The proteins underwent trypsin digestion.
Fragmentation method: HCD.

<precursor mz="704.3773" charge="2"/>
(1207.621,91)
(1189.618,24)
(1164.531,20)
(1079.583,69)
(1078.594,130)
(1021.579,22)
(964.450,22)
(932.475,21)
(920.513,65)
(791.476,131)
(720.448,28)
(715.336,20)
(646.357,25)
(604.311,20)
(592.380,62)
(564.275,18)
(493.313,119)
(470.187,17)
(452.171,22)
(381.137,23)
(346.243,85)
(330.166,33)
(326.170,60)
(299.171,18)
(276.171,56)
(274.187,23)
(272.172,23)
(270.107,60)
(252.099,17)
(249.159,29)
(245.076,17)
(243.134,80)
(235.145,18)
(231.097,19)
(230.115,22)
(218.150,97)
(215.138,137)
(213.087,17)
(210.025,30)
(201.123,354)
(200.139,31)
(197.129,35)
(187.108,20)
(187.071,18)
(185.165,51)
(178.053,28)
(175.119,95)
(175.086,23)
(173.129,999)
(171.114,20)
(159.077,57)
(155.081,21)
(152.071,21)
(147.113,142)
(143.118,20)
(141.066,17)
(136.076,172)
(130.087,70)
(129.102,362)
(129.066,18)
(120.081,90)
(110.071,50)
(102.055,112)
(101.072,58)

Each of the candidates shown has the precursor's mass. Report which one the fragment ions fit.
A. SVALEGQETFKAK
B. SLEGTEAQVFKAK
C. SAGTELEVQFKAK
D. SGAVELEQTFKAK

Best fit: B
Series b and y, matched ions: 5 for A, 14 for B, 6 for C and 4 for D.

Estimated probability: 99%
Assignments: imm Q (101.07), imm E (102.06), imm F (120.08), y1-18 (129.10), y1-17 (130.09), int. GT-18 (141.07), y1 (147.11), int. GT (159.08), a2 (173.13), int. EG (187.07), y2-18 (200.14), b2 (201.12), int. TE-18 (213.09), int. LE-28 (215.14), y2 (218.15), int. TE (231.10), int. LE (243.13), int. FK (276.17), int. AQV (299.17), b3 (330.17), y3 (346.24), y4 (493.31), y5 (592.38), y11^2 (604.31), y6 (720.45), y7 (791.48), y8 (920.51), y9 (1021.58), y10 (1078.59), y11-18 (1189.62), y11 (1207.62)